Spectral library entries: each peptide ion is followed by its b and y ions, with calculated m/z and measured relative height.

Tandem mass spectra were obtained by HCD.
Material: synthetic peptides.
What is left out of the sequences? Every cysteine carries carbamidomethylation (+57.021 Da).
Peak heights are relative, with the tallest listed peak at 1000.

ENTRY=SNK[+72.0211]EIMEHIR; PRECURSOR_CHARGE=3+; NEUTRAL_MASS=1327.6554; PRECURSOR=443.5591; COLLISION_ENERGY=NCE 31
ProductMz,Abundance,Annotation
144.605,3,y2++
175.119,625,y1+
202.082,351,b2+
213.135,298,y3++
277.656,65,y4++
288.203,388,y2+
322.666,12,b5++
343.176,423,y5++
399.718,456,y6++
402.198,196,b3+
425.262,747,y3+
464.239,123,y7++
521.237,5,b8++
531.241,240,b4+
554.305,826,y4+
564.297,639,y8++
621.319,119,y9++
644.325,36,b5+
685.345,1000,y5+
798.429,453,y6+
927.472,142,y7+
END

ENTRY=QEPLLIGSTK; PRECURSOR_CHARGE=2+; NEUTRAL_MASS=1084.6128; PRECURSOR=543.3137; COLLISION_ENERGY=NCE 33
ProductMz,Abundance,Annotation
147.113,75,y1+
248.160,84,y2+
258.108,181,b2+
335.193,56,y3+
355.161,13,b3+
366.237,6,y7++
392.214,442,y4+
414.763,310,y8++
505.298,408,y5+
581.329,4,b5+
618.382,444,y6+
731.466,200,y7+
828.519,1000,y8+
957.562,15,y9+
END

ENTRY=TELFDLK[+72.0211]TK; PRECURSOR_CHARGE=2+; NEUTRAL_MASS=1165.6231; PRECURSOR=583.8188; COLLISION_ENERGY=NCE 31
ProductMz,Abundance,Annotation
147.113,699,y1+
231.098,1000,b2+
248.160,76,y2+
344.182,125,b3+
412.232,67,y6++
448.277,161,y3+
468.774,18,y7++
491.250,58,b4+
510.766,25,b8++
561.361,124,y4+
676.388,376,y5+
823.456,406,y6+
919.477,50,b7+
936.540,536,y7+
END